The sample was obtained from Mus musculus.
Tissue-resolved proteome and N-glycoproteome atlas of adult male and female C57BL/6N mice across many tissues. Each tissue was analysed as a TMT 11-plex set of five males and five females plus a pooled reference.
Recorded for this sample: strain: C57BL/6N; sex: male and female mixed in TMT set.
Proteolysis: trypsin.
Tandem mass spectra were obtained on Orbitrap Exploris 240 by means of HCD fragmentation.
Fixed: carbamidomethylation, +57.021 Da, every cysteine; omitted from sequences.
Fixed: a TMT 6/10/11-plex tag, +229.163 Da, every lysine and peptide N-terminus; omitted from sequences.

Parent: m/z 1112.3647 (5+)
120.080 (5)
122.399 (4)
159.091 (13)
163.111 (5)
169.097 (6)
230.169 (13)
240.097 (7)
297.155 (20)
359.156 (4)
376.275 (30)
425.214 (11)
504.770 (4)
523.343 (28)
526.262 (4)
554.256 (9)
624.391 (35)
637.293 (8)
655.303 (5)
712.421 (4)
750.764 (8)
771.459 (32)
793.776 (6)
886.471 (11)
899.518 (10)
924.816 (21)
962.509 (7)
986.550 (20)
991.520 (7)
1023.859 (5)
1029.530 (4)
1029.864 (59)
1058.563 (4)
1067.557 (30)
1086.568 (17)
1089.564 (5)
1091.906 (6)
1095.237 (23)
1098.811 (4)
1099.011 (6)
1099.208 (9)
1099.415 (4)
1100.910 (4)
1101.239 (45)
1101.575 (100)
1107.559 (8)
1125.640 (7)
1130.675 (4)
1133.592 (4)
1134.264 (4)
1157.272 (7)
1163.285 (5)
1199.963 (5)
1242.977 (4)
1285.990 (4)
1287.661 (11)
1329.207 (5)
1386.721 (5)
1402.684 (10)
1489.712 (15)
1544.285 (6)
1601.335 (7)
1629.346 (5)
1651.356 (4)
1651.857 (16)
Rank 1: GLATFCLDKEALKDEYDDLSDLTPAQQETLSDWDSQFTFK
Confidence: almost certain, 99%
Modified residues: only the fixed ones | Molecular formula: C237[13C]16H386N52[15N]4O81S | Monoisotopic mass: 5556.7946 Da | Precursor error: -1.3 ppm | From protein: Membrane-associated progesterone receptor component 1 (Pgrmc1, O55022) | Location: 124-163 | Observed mass: 5556.787 Da | Order not shown by the fragments: G1-D8, K9-K13, Y16-D17, Q27-L30
Peak labels: 120.080 [imm(F)] | 159.091 [imm(W)] | 169.097 [PA internal] | 230.169 [tag ion] | 297.155 [PAQ internal] | 359.156 [QET internal] | 376.275 [y1] | 425.214 [PAQQ internal] | 523.343 [y2] | 554.256 [PAQQE internal] | 624.391 [y3] | 655.303 [PAQQET internal] | 712.421 [b13^3+] | 750.764 [b14^3+] | 771.459 [y4] | 793.776 [b15^3+] | 886.471 [b17^3+] | 899.518 [y5] | 924.816 [b18^3+] | 962.509 [b19^3+] | 986.550 [y6] | 991.520 [b20^3+] | 1029.864 [b21^3+] | 1067.557 [b22^3+] | 1089.564 [b8-H2O] | 1101.239 [b23^3+] | 1101.575 [y7] | 1107.559 [b8] | 1125.640 [b14^2+] | 1133.592 [b24^3+] | 1157.272 [b25^3+] | 1199.963 [b26^3+] | 1287.661 [y8] | 1329.207 [b17^2+] | 1386.721 [b18^2+] | 1402.684 [y9] | 1489.712 [y10] | 1544.285 [b21^2+] | 1651.356 [b23^2+] | 1651.857 [b23^2+ isotope]